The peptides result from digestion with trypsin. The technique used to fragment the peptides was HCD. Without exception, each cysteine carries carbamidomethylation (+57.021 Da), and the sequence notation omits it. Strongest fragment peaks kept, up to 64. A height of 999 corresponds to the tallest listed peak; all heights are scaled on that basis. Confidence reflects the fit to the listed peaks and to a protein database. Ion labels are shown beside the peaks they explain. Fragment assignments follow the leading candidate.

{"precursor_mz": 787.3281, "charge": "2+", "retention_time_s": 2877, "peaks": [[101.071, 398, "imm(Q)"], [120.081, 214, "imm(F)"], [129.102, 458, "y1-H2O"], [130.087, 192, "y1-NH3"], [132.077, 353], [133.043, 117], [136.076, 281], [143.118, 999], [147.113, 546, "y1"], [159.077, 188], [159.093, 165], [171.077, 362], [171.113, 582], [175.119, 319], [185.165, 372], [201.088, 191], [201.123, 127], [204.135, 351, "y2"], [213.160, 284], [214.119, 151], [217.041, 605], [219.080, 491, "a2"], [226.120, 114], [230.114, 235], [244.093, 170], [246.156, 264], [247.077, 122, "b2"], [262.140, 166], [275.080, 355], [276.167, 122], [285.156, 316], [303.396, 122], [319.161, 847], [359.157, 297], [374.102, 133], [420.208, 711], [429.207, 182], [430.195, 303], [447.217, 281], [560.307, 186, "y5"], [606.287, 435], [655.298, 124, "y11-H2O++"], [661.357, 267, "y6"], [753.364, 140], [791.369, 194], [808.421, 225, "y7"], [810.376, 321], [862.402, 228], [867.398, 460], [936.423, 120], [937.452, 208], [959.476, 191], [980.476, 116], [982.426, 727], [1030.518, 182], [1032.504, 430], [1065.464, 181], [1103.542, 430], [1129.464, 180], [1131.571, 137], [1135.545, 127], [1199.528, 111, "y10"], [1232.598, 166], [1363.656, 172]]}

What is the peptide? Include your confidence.
DMQDM[Oxidation]EFTVQEGK
Est. probability: 0.99

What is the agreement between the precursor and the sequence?
The m/z should be 787.3291 in theory, so the error is -1.2 ppm.